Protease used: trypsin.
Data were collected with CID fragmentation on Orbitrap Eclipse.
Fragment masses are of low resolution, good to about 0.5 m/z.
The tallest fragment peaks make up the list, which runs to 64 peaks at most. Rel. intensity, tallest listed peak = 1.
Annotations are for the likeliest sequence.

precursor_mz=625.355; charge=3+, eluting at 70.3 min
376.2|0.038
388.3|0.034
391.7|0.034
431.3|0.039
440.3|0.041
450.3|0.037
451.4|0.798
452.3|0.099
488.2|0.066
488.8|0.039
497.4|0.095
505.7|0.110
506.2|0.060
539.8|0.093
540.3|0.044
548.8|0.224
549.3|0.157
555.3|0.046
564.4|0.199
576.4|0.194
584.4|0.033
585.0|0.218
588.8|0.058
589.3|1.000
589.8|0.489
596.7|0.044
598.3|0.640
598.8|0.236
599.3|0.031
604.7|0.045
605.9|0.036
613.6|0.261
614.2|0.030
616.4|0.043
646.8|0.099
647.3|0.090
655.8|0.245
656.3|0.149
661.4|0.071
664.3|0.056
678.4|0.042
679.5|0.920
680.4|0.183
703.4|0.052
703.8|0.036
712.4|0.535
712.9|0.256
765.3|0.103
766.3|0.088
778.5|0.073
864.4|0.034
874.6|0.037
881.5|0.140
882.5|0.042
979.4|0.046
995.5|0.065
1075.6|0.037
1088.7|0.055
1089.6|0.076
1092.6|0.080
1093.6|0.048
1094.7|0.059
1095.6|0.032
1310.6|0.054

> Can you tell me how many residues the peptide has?
The peptide has 12 residues.

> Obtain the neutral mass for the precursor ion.
Subtract 1.00728 from the m/z and multiply the result by 3: 1873.043 Da.

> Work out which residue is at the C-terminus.
Lysine, K.

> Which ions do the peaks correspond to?
y1 451.4
y1 isotope 452.3
y6++ 497.4
b8-H2O++ 539.8
b8++ 548.8
y2 564.4
b9-H2O++ 589.3
b9++ 598.3
b10-H2O++ 646.8
b10++ 655.8
y3-H2O 661.4
y3 679.5
y3 isotope 680.4
b11++ 712.4
y4 778.5
b6 881.5
b6 isotope 882.5
b7 995.5
y7-H2O 1088.7
y7-NH3 1089.6
b10 1310.6

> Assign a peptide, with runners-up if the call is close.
{"(tmtpro)-YAGDGINTVDLK(tmtpro)": "very high, 99%"}

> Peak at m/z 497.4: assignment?
m/z 497.4, ion y6++, the last 6 residues (NTVDLK), charge 2+.

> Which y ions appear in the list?
y1, y2, y3, y4 and y6.